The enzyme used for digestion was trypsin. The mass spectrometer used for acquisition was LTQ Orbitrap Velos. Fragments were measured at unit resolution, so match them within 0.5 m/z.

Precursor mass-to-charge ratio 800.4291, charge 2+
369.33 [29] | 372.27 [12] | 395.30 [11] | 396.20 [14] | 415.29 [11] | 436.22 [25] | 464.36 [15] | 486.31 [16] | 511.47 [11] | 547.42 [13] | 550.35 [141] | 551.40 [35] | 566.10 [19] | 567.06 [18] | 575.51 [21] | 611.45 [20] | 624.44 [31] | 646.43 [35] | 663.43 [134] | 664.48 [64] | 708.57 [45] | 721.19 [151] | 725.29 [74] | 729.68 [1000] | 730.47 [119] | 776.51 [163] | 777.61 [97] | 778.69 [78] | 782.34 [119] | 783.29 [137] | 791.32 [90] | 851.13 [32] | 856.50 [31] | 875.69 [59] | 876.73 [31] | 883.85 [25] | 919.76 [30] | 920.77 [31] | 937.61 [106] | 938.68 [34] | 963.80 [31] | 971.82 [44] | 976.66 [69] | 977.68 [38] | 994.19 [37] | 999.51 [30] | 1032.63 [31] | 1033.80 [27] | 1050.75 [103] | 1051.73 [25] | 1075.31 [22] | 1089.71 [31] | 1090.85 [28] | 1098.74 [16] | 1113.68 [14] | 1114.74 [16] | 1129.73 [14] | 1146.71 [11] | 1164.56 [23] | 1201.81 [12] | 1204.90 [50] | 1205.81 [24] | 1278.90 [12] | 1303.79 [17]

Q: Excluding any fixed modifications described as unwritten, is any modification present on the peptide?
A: Yes, the peptide carries oxidation on M14.

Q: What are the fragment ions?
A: y3 = 436.22, y4 = 550.35, y4 M+1 = 551.40, b7 = 624.44, y5-17 = 646.43, y5 = 663.43, y5 M+1 = 664.48, y13(2+) = 729.68, y6 = 776.51, y6 M+1 = 777.61, p-18(2+) = 791.32, y7 = 875.69, y7 M+1 = 876.73, b10-18 = 919.76, b10 = 937.61, b10 M+1 = 938.68, y8 = 976.66, y8 M+1 = 977.68, b11-18 = 1032.63, b11 = 1050.75, b11 M+1 = 1051.73, y9 = 1089.71, b12-18 = 1146.71

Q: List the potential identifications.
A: AAPGVDLTVLLNNM(+15.99)R (99%)